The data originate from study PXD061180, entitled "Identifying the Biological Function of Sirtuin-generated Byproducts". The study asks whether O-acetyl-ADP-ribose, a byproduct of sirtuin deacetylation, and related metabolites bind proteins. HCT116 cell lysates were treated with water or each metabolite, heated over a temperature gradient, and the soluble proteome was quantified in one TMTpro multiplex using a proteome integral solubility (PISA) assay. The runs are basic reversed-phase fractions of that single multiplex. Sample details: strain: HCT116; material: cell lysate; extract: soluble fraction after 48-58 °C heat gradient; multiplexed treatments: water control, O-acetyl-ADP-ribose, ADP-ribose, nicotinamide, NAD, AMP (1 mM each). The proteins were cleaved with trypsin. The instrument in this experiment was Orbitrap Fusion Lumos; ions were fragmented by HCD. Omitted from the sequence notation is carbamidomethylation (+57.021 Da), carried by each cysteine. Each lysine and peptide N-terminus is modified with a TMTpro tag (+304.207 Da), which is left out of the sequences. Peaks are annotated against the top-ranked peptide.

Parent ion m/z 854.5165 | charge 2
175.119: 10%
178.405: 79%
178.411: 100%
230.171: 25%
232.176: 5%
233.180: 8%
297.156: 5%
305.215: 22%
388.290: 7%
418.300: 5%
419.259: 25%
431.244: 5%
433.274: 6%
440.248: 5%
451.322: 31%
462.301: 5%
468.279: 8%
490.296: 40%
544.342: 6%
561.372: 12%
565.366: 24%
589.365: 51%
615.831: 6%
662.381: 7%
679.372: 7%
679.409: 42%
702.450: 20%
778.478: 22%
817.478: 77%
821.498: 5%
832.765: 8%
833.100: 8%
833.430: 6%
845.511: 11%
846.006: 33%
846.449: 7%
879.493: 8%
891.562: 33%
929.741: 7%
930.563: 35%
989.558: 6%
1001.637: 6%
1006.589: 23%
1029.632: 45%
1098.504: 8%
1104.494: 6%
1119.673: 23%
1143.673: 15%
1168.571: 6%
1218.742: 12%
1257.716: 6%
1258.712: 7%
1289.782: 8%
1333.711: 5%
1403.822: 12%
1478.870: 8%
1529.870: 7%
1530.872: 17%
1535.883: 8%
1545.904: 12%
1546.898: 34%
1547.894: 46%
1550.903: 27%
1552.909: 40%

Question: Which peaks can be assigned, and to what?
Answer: whole tag at 305.215, b1 at 419.259, y1 at 451.322, a2 at 462.301, b2 at 490.296, a3 at 561.372, y2 at 565.366, b3 at 589.365, y3-NH3 at 662.381, y3 at 679.409, b4 at 702.450, y4 at 778.478, b5 at 817.478, p-H2O++ at 845.511, p-NH3++ at 846.006, y5 at 891.562, b6 at 930.563, y6-NH3 at 989.558, a7 at 1001.637, y6 at 1006.589, b7 at 1029.632, y7 at 1119.673, b8 at 1143.673, y8 at 1218.742, b9 at 1257.716, b9 iso1 at 1258.712, y9 at 1289.782

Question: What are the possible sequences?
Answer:
- NAVLDLVNNK, probability 99%

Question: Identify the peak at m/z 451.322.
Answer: At m/z 451.322 the ion is y1, which denotes the last residue (K), charge 1+.

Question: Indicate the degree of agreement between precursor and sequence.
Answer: Calculated m/z: 854.5161; error: +0.5 ppm.

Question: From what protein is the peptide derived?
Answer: Sulfhydryl oxidase 2 (QSOX2, Q6ZRP7), residues 392 to 401.

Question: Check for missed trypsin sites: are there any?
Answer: No site was missed.